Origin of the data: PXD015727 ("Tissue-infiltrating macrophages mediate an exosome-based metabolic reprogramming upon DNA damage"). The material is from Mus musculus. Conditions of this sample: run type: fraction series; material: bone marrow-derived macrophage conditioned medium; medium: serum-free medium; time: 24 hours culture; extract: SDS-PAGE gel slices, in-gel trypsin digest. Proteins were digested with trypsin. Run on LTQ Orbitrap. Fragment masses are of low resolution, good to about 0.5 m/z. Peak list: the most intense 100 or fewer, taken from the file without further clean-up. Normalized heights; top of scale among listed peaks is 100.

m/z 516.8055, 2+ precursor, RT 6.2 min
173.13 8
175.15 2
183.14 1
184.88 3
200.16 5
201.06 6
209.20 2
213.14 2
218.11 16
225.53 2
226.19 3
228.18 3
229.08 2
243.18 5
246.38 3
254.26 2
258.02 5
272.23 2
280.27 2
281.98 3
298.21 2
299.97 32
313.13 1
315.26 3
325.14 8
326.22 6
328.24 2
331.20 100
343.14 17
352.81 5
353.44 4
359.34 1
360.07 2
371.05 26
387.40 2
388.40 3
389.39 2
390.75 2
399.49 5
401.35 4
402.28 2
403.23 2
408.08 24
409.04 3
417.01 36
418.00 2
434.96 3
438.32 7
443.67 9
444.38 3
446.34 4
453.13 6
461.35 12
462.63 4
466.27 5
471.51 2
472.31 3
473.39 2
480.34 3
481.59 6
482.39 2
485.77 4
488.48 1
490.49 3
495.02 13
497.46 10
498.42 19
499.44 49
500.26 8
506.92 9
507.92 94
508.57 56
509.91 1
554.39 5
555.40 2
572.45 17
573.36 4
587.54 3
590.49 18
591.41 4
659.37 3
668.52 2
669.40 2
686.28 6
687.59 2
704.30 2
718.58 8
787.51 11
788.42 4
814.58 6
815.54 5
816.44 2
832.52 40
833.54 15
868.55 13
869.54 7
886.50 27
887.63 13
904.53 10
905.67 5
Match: TVNKESKVK 99%
Mods: none; Calculated monoisotopic mass: 1031.5975 Da; Precursor mass error: -1.0 ppm; Cleavages seen: 7 of 8; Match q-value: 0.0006; Protein match: Phosphopentomutase (Pgm2, Q7TSV4); Protein positions: 249-257; Protein's organism: Mus musculus; Residues whose order the peaks leave open: T1-V2
Annotation:
mz,ion
173.13,a(2)
201.06,b(2)
246.38,y(2)
315.26,b(3)
417.01,y(7)++
461.35,y(4)
507.92,parent-H2O++
554.39,b(5)-H2O
572.45,b(5)
590.49,y(5)
591.41,y(5) isotope
659.37,b(6)
718.58,y(6)
787.51,b(7)
788.42,b(7) isotope
814.58,y(7)-H2O
832.52,y(7)
833.54,y(7) isotope
868.55,b(8)-H2O
886.50,b(8)
887.63,b(8) isotope